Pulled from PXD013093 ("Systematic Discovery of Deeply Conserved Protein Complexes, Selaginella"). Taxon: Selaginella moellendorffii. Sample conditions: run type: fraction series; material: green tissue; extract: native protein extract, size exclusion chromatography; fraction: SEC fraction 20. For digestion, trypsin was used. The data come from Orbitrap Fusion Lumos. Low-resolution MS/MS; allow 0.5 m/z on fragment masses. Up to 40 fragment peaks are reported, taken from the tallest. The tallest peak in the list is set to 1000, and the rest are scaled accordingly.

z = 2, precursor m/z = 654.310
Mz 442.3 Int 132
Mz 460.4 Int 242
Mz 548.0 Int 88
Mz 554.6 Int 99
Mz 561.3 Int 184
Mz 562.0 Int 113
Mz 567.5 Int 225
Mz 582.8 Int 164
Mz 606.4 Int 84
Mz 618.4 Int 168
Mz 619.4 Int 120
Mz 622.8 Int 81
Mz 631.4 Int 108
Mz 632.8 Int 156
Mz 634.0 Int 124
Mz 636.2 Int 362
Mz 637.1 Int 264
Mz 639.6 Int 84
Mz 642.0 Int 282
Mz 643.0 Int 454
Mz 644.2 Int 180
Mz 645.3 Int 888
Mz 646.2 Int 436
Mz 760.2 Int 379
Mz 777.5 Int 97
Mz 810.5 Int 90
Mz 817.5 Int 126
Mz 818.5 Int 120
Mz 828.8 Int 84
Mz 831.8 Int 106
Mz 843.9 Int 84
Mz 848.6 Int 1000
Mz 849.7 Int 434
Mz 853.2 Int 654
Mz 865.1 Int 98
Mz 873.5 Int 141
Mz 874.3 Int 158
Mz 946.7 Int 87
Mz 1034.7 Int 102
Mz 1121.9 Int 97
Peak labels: y8 = 848.6; y10 +GE = 1034.7; y11 +S = 1121.9; b5 = 460.4; b8 +PFL = 817.5; b9 +E = 946.7; b5-H2O = 442.3; precursor-H2O(2+) = 645.3; y8 13C = 849.7
Putative IDs:
* GESGEPFLEGSAK - 90%
Elemental formula: C56H86N14O22
Monoisotopic mass: 1306.6041 Da
Backbone bonds with an ion: 5 of 12
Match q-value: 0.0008
Order not fixed by the main ion series: G1-E2, G4-E5, P6-L8, G10-K13